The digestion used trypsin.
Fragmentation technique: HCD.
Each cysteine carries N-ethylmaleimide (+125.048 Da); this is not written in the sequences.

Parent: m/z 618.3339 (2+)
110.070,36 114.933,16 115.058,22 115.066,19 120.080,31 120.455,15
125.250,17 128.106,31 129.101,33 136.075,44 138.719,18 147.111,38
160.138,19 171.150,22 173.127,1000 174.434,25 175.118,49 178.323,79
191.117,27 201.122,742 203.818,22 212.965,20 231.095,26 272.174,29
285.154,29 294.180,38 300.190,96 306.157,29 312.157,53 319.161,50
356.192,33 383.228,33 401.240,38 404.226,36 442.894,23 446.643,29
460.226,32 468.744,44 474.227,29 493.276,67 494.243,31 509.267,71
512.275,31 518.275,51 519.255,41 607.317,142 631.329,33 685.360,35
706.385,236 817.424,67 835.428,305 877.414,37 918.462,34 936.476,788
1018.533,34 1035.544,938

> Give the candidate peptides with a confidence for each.
TVVTEVNAQFK [99%]

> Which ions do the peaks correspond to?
[(120.080, "immonium F"), (129.101, "y(1)-H2O"), (147.111, "y(1)"), (173.127, "a(2)"), (201.122, "b(2)"), (231.095, "TE internal"), (285.154, "VNA internal"), (294.180, "y(2)"), (300.190, "b(3)"), (383.228, "b(4)-H2O"), (401.240, "b(4)"), (404.226, "y(3)-H2O"), (460.226, "y(8)-NH3(2+)"), (468.744, "y(8)(2+)"), (493.276, "y(4)"), (509.267, "y(9)-H2O(2+)"), (512.275, "b(5)-H2O"), (518.275, "y(9)(2+)"), (607.317, "y(5)"), (706.385, "y(6)"), (817.424, "y(7)-H2O"), (835.428, "y(7)"), (918.462, "y(8)-H2O"), (936.476, "y(8)"), (1035.544, "y(9)")]

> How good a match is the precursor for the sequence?
The error is -2.0 ppm relative to the theoretical m/z of 618.3352.

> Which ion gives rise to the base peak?
m/z 173.127 represents a(2), namely the first 2 residues (TV), charge 1+, minus CO.